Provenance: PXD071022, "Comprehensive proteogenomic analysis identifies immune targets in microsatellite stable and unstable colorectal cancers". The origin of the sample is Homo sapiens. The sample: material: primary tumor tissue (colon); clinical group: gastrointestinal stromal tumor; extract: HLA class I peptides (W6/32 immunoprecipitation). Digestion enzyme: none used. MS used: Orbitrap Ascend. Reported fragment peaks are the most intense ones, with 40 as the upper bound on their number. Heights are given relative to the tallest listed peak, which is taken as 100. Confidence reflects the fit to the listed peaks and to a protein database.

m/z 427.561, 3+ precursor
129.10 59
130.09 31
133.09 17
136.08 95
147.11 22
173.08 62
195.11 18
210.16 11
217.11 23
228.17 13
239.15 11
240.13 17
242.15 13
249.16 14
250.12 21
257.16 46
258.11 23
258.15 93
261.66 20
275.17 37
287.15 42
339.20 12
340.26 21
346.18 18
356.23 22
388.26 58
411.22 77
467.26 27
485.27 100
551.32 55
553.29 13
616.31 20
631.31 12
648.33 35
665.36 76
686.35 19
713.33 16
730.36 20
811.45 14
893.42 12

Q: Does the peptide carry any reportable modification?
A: No reportable modification.

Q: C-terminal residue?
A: K = lysine.

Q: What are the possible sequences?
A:
* KVQEMNYIQK [99%]

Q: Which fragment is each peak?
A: b4 485.27, imm. Y 136.08, y2-NH3 258.15, y5 665.36, y1-H2O 129.10, y3 388.26, y4 551.32, y2-H2O 257.16, y2 275.17, y5-NH3 648.33, y1-NH3 130.09, b4-H2O 467.26, internal QE 258.11, b3 356.23, y1 147.11, b6 730.36, b5 616.31, b6-NH3 713.33, internal IQ 242.15, b2 228.17, b7 893.42, b3-NH3 339.20, b2-H2O 210.16

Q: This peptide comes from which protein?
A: Long-chain-fatty-acid--CoA ligase 4 (ACSL4, O60488), residues 388 to 397.

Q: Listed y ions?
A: y1, y2, y3, y4 and y5.

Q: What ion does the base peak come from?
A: The ion b4 gives the peak at m/z 485.27; it corresponds to the first 4 residues (KVQE), charge 1+.

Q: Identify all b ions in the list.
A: b2, b3, b4, b5, b6 and b7.